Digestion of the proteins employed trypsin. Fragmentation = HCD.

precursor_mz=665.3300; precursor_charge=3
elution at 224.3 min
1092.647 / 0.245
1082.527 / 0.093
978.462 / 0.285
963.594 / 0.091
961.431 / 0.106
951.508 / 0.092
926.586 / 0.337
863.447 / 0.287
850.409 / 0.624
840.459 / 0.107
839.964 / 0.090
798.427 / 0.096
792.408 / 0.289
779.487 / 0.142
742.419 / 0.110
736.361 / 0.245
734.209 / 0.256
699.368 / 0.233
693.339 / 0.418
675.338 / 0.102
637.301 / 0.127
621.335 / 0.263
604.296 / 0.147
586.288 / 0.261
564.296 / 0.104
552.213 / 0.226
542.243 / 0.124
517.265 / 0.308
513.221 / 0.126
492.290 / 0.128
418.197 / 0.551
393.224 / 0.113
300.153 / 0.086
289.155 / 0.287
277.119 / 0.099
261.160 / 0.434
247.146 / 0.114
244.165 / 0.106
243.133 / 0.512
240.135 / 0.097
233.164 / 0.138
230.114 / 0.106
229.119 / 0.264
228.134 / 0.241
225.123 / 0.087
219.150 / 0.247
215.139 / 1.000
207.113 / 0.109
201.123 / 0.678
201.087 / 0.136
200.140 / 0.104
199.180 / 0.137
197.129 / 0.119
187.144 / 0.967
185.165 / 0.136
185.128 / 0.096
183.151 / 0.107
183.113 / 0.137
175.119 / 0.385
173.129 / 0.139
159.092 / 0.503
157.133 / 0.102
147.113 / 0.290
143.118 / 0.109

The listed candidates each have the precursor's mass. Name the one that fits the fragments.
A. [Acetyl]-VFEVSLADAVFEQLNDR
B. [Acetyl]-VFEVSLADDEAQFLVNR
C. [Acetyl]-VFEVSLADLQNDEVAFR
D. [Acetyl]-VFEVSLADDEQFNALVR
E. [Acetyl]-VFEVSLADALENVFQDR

(C)

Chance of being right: 99%
Matched peaks: 175.12 [y1]; 261.16 [a2]; 289.16 [b2]; 300.15 [internal-LAD]; 393.22 [y3]; 418.20 [b3]; 492.29 [y4]; 517.27 [b4]; 586.29 [b5-H2O]; 604.30 [b5]; 621.34 [y5]; 699.37 [b6-H2O]; 736.36 [y6]; 850.41 [y7]; 961.43 [y8-NH3]; 978.46 [y8]